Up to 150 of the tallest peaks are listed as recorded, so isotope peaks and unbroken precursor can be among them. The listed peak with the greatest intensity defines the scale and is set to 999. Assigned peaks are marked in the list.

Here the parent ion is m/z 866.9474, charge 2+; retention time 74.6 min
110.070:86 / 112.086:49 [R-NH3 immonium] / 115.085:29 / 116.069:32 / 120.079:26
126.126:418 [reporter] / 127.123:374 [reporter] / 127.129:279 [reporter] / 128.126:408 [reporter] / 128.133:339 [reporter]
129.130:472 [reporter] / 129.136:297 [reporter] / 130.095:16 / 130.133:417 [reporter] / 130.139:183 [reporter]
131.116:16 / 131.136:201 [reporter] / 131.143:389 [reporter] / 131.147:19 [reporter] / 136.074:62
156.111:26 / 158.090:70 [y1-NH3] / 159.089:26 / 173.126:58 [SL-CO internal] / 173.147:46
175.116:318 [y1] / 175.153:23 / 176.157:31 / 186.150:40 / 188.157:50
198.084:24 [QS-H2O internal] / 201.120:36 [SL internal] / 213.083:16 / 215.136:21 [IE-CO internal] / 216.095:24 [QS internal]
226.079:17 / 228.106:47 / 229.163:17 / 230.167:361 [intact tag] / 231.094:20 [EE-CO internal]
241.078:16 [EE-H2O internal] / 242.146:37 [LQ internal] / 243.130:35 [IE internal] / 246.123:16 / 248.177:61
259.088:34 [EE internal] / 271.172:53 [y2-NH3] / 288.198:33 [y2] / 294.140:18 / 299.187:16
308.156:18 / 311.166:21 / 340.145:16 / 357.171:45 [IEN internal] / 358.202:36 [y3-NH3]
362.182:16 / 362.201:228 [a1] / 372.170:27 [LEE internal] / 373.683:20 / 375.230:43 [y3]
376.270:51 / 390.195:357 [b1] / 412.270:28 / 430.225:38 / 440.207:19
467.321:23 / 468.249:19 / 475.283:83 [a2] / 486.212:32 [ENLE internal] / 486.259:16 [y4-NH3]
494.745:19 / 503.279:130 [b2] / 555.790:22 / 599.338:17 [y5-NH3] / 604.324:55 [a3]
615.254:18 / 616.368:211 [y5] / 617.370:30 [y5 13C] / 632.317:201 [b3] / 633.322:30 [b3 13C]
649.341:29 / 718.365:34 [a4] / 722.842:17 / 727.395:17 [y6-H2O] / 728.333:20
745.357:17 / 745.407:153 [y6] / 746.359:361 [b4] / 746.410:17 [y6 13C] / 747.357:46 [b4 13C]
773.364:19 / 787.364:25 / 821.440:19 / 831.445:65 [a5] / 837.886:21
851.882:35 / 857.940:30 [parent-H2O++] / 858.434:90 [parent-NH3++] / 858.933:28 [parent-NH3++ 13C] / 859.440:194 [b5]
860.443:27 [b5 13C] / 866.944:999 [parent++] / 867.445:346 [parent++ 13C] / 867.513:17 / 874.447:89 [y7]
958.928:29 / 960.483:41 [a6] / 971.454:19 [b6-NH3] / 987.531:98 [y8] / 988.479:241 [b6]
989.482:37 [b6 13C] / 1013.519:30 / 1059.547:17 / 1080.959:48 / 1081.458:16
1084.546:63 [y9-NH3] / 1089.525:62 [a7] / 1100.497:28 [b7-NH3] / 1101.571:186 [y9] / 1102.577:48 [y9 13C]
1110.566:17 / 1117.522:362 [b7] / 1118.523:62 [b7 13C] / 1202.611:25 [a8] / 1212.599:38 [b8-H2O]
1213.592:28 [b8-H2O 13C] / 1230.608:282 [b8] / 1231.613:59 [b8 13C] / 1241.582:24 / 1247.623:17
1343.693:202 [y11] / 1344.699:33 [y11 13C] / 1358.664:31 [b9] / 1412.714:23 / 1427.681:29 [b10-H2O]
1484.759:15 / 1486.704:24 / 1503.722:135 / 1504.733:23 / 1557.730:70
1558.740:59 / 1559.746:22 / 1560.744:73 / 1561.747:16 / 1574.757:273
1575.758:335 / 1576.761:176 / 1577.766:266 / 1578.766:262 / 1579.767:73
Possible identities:
1) [TMT6plex]-C[Carbamidomethyl]IENLEELQSLR (0.99)
Precursor mass error: -13.0 ppm; Backbone bonds with an ion: 11 of 11; From protein: Protein phosphatase 1 regulatory subunit 7 (Ppp1r7, Q3UM45); Residues: 113-124; Neutral mass: 1731.880 Da

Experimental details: Species sampled: Mus musculus. Protein digestion was performed with trypsin. Acquired on Orbitrap Exploris 240 with HCD.